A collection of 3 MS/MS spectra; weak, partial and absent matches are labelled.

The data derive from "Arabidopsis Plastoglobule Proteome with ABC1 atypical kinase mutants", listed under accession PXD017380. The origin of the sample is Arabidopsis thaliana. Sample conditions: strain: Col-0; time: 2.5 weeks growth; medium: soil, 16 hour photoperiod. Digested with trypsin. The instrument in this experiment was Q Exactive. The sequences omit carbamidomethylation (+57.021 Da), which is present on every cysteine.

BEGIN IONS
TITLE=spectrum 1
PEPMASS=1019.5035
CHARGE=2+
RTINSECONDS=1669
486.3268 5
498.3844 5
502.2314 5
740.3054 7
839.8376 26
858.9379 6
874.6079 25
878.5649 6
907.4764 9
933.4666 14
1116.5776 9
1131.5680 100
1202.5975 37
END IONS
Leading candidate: LSSSSSSSLAPTPPSSSTTTR
Probability correct: 0.60
Peak annotations: 1131.5680 -> y11, 1202.5975 -> b13, 933.4666 -> y9

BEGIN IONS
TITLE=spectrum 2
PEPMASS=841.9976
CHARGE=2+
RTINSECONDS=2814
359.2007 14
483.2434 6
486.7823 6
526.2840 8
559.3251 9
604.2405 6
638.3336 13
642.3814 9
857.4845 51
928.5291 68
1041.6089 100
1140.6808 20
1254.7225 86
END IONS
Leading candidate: TTLLNVLAGQLSLSPR
Probability correct: 0.90
Molecular formula: C74H131N21O23
Calculated monoisotopic mass: 1681.9727 Da
Mass error: +4.7 ppm
Intensity explained: 92%
Peak annotations: 1041.6089 -> y10, 1254.7225 -> y12, 928.5291 -> y9, 857.4845 -> y8, 1140.6808 -> y11, 359.2007 -> y3, 642.3814 -> b6, 559.3251 -> y5, 526.2840 -> b5-NH3

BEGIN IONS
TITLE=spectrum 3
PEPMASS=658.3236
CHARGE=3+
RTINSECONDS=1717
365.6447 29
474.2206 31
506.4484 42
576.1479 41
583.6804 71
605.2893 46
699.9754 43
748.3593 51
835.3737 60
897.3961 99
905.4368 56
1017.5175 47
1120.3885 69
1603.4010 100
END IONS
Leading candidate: YADKLEDLKYEENTNK
Probability correct: 0.90
Molecular formula: C86H133N21O32
Calculated monoisotopic mass: 1971.9426 Da
Mass error: +3.3 ppm
Intensity explained: 21%
Peak annotations: 835.3737 -> b7, 905.4368 -> y15^2+, 748.3593 -> y12^2+